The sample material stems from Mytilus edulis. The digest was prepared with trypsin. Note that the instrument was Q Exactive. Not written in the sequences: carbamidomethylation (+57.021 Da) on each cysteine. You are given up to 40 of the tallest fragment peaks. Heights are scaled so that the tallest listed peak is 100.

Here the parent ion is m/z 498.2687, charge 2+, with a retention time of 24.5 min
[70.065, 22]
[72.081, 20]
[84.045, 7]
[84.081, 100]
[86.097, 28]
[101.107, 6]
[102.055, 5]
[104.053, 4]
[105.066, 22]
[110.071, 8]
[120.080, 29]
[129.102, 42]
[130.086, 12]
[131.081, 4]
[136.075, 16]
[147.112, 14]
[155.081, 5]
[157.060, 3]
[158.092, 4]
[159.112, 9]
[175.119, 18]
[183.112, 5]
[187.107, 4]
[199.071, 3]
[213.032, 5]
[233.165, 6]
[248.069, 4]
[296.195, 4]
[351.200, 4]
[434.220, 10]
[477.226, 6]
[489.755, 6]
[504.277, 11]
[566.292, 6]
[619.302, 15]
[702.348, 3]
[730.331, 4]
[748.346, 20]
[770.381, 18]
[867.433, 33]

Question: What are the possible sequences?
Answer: KPGFSQGFK
Probability correct: 0.99

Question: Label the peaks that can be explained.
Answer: {"70.07": "Imm-P", "84.05": "Imm-Q-NH3", "84.08": "Imm-K-NH3", "101.11": "a1", "120.08": "Imm-F", "129.10": "y1-H2O", "130.09": "y1-NH3", "147.11": "y1", "351.20": "y3", "434.22": "y8++", "489.76": "p-NH3++", "566.29": "y5", "702.35": "b7", "770.38": "y7", "867.43": "y8"}

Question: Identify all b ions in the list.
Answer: b7.

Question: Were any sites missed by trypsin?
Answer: Missed cleavages: none.

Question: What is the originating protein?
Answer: YidC (MEDL_62053, A0A8S3UXP7), residues 326 to 334.

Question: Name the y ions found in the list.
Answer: y1, y3, y5, y7 and y8.